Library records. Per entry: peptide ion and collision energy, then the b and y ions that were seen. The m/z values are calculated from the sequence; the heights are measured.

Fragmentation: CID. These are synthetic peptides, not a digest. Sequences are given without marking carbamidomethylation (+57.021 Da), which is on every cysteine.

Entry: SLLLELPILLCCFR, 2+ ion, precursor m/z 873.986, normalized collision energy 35
* 1078.554 -> 100 y8
* 642.249 -> 25 y4
* 1191.638 -> 20 y9
* 669.418 -> 18 b6
* 755.333 -> 12 y5
* 830.470 -> 12 y13^2
* 992.639 -> 12 b9
* 1105.723 -> 12 b10
* 556.334 -> 11 b5
* 1320.680 -> 11 y10
* 482.218 -> 9 y3
* 717.386 -> 6 y11^2
* 773.928 -> 6 y12^2
* 868.417 -> 6 y6
* 427.292 -> 5 b4
* 766.471 -> 5 b7
* 314.207 -> 4 b3
* 539.780 -> 4 y8^2
* 596.323 -> 3 y9^2
* 1265.754 -> 3 b11
* 1433.764 -> 3 y11
* 879.555 -> 2 b8
* 1572.853 -> 2 b13
* 322.187 -> 1 y2
* 491.254 -> 1 y7^2
* 660.844 -> 1 y10^2
* 981.501 -> 1 y7

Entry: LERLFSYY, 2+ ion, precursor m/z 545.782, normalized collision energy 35
* 909.483 -> 100 b7
* 659.388 -> 45 b5
* 746.420 -> 34 b6
* 182.081 -> 32 y1
* 345.145 -> 26 y2
* 455.245 -> 19 b7^2
* 399.235 -> 14 b3
* 512.319 -> 10 b4
* 848.430 -> 10 y6
* 579.245 -> 5 y4
* 692.329 -> 5 y5
* 243.134 -> 4 b2
* 977.473 -> 1 y7

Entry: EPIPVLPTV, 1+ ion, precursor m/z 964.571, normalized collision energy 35
* 649.392 -> 100 b6
* 625.392 -> 99 y6
* 316.187 -> 25 y3
* 429.271 -> 24 y4
* 536.308 -> 12 b5
* 738.476 -> 8 y7
* 847.492 -> 6 b8
* 340.187 -> 3 b3
* 746.445 -> 3 b7

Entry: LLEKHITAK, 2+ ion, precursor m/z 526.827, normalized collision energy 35
* 826.478 -> 100 y7
* 569.341 -> 73 y5
* 470.285 -> 69 y8^2
* 413.743 -> 50 y7^2
* 697.436 -> 42 y6
* 906.541 -> 38 b8
* 734.456 -> 37 b6
* 227.175 -> 29 b2
* 319.198 -> 23 y3
* 432.282 -> 23 y4
* 835.504 -> 21 b7
* 453.774 -> 19 b8^2
* 484.313 -> 19 b4
* 356.218 -> 15 b3
* 218.150 -> 10 y2
* 418.255 -> 8 b7^2
* 621.372 -> 6 b5
* 939.562 -> 6 y8
* 242.660 -> 4 b4^2
* 285.174 -> 4 y5^2
* 349.221 -> 4 y6^2
* 367.732 -> 2 b6^2

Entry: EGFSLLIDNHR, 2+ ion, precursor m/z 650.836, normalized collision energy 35
* 767.416 -> 100 y6
* 541.248 -> 82 y4
* 426.221 -> 48 y3
* 880.500 -> 22 y7
* 967.532 -> 21 y8
* 557.804 -> 20 y9^2
* 484.270 -> 17 y8^2
* 586.315 -> 17 y10^2
* 534.256 -> 11 b5
* 654.332 -> 9 y5
* 760.424 -> 9 b7
* 875.451 -> 8 b8
* 312.178 -> 7 y2
* 1126.553 -> 6 b10
* 421.172 -> 3 b4
* 334.140 -> 2 b3
* 384.212 -> 2 y6^2
* 440.754 -> 2 y7^2
* 989.494 -> 1 b9

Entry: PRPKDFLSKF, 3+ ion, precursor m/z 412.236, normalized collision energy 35
* 535.311 -> 100 b9^2
* 254.161 -> 38 b2
* 494.297 -> 37 y4
* 297.672 -> 34 b5^2
* 479.309 -> 30 b4
* 381.213 -> 24 y3
* 166.086 -> 21 y1
* 371.206 -> 21 b6^2
* 641.366 -> 21 y5
* 491.274 -> 19 y8^2
* 594.336 -> 16 b5
* 240.158 -> 12 b4^2
* 471.264 -> 10 b8^2
* 427.748 -> 9 b7^2
* 321.186 -> 8 y5^2
* 854.488 -> 7 b7
* 756.393 -> 5 y6
* 294.181 -> 4 y2
* 351.214 -> 4 b3
* 569.324 -> 4 y9^2
* 378.700 -> 2 y6^2
* 741.404 -> 2 b6
* 941.520 -> 2 b8

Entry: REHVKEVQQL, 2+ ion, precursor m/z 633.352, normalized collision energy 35
* 567.804 -> 100 b9^2
* 522.278 -> 56 b4
* 1006.543 -> 53 b8
* 878.484 -> 51 b7
* 650.373 -> 50 b5
* 779.416 -> 41 b6
* 744.425 -> 24 y6
* 503.775 -> 22 b8^2
* 423.210 -> 20 b3
* 616.330 -> 17 y5
* 260.160 -> 15 y2
* 286.151 -> 12 b2
* 843.493 -> 9 y7
* 388.219 -> 7 y3
* 487.287 -> 7 y4
* 980.552 -> 6 y8
* 439.746 -> 4 b7^2
* 555.301 -> 3 y9^2
* 390.212 -> 2 b6^2
* 1109.595 -> 2 y9

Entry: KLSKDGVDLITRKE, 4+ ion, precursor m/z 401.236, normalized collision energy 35
* 491.947 -> 100 y13^3
* 454.253 -> 28 y12^3
* 380.240 -> 22 y6^2
* 533.304 -> 20 y4
* 437.753 -> 11 y7^2
* 515.798 -> 11 y9^2
* 573.312 -> 11 y10^2
* 422.232 -> 8 b8^2
* 364.719 -> 6 b7^2
* 478.774 -> 6 b9^2
* 323.698 -> 4 y5^2
* 382.544 -> 4 y10^3
* 680.875 -> 4 y12^2
* 457.313 -> 3 b4
* 487.287 -> 3 y8^2
* 646.388 -> 3 y5
* 148.060 -> 2 y1
* 267.156 -> 2 y4^2
* 286.674 -> 2 b5^2
* 425.242 -> 2 y11^3
* 432.257 -> 2 y3
* 535.316 -> 2 b10^2
* 637.359 -> 2 y11^2
* 663.891 -> 2 b12^2
* 216.632 -> 1 y3^2
* 229.160 -> 1 b4^2
* 329.218 -> 1 b3
* 357.213 -> 1 b10^3
* 442.930 -> 1 b12^3

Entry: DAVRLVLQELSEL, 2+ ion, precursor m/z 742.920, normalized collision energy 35
* 677.372 -> 100 b12^2
* 569.335 -> 82 b10^2
* 612.851 -> 75 b11^2
* 1137.663 -> 57 b10
* 654.393 -> 41 b6
* 512.793 -> 37 b9^2
* 555.325 -> 35 b5
* 767.477 -> 33 b7
* 1024.579 -> 33 b9
* 1224.695 -> 33 b11
* 895.536 -> 29 b8
* 831.446 -> 22 y7
* 348.177 -> 18 y3
* 590.303 -> 16 y5
* 649.888 -> 16 y11^2
* 718.362 -> 16 y6
* 600.353 -> 14 y10^2
* 442.241 -> 12 b4
* 461.261 -> 8 y4
* 261.145 -> 4 y2
* 384.242 -> 4 b7^2
* 448.272 -> 4 b8^2
* 930.514 -> 4 y8
* 1353.737 -> 2 b12

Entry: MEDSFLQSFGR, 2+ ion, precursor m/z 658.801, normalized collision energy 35
* 466.241 -> 100 y4
* 594.299 -> 74 y5
* 707.383 -> 71 y6
* 1056.511 -> 69 y9
* 851.360 -> 36 b7
* 610.218 -> 34 b5
* 723.302 -> 33 b6
* 941.484 -> 29 y8
* 854.452 -> 27 y7
* 379.209 -> 24 y3
* 261.090 -> 22 b2
* 376.117 -> 19 b3
* 463.149 -> 16 b4
* 593.280 -> 16 y10^2
* 232.140 -> 14 y2
* 938.392 -> 11 b8
* 1085.461 -> 11 b9
* 528.759 -> 7 y9^2
* 1185.553 -> 6 y10
* 1142.482 -> 5 b10
* 427.730 -> 2 y7^2
* 354.195 -> 1 y6^2
* 471.246 -> 1 y8^2

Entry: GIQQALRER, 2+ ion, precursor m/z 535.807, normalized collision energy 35
* 896.495 -> 100 b8
* 175.119 -> 40 y1
* 450.754 -> 35 y7^2
* 767.452 -> 24 b7
* 304.162 -> 20 y2
* 498.267 -> 15 b5
* 299.171 -> 13 b3
* 644.384 -> 13 y5
* 386.725 -> 10 y6^2
* 171.113 -> 8 b2
* 772.442 -> 8 y6
* 573.347 -> 7 y4
* 460.263 -> 6 y3
* 507.296 -> 6 y8^2
* 611.351 -> 6 b6
* 287.177 -> 5 y4^2
* 427.230 -> 4 b4
* 322.696 -> 3 y5^2
* 384.230 -> 2 b7^2
* 900.501 -> 2 y7